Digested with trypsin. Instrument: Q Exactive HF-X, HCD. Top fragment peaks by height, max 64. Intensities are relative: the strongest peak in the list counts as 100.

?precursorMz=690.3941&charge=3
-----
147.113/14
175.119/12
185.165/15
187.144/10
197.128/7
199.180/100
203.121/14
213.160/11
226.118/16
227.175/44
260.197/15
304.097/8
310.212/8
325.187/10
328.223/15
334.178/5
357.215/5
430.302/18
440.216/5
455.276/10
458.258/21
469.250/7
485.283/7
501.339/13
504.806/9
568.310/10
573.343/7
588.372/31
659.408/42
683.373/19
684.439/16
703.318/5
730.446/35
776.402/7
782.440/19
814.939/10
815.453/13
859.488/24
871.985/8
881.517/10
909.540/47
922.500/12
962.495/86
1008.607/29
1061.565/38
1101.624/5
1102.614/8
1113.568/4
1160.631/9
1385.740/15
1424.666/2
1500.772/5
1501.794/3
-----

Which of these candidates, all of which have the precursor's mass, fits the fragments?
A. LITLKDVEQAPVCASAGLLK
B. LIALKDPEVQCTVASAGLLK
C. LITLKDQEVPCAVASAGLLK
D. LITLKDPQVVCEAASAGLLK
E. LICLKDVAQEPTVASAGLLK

Choose D, LITLKDPQVVCEAASAGLLK. b and y ions that find a matching peak: 13 for A, 8 for B, 13 for C, 21 for D and 8 for E.

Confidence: 99%
What each peak is: a2 (199.180), y10 (962.495), b8 (909.540), b2 (227.175), y7 (659.408), y11 (1061.565), y8 (730.446), y6 (588.372), b9 (1008.607), y9 (859.488), TLKD internal (458.258), y4 (430.302), PQ internal (226.118), y2 (260.197), y14 (1385.740), b3 (328.223), y1 (147.113), y5 (501.339), PQV internal (325.187), y16^2+ (814.939), b8^2+ (455.276), y3^2+ (187.144), b9^2+ (504.806), y12 (1160.631), CEA internal (304.097), b3-H2O (310.212), b15-NH3^2+ (776.402), y15 (1500.772), y8-NH3^2+ (357.215), DPQV internal (440.216)